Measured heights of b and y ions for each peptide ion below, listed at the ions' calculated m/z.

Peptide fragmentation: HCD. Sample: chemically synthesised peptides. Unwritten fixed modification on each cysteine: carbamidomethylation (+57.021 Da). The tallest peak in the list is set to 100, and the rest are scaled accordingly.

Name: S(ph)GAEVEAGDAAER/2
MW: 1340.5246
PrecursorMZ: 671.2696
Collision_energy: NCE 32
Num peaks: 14
175.119 9 y1
225.027 8 b2
296.064 37 b3
304.162 3 y2
375.199 5 y3
425.107 16 b4
446.236 28 y4
524.175 2 b5
561.263 6 y5
618.284 38 y6
689.321 56 y7
818.364 100 y8
917.432 60 y9
1046.475 56 y10

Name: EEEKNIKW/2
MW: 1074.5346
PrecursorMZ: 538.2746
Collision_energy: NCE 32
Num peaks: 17
205.097 100 y1
259.092 26 b2
333.192 49 y2
344.711 6 y5 2+
372.182 7 b6 2+
388.135 6 b3
409.232 14 y6 2+
436.230 13 b7 2+
446.276 6 y3
473.753 6 y7 2+
516.230 11 b4
560.319 19 y4
630.273 29 b5
688.414 14 y5
743.357 42 b6
817.457 28 y6
871.452 25 b7

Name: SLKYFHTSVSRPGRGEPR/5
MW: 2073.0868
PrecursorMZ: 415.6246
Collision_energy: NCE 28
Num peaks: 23
175.119 7 y1
201.123 9 b2
272.172 40 y2
308.842 1 y8 3+
355.191 6 b9 3+
370.876 2 y10 3+
384.709 12 y7 2+
388.708 7 b6 2+
399.886 24 y11 3+
433.569 100 y12 3+
436.235 1 b11 3+
439.232 5 b7 2+
458.236 3 y4
479.255 43 y13 3+
492.282 5 b4
506.276 1 y9 2+
528.278 51 y14 3+
582.633 60 y15 3+
599.326 3 y11 2+
625.331 2 y16 3+
639.350 3 b5
649.850 7 y12 2+
718.379 2 y13 2+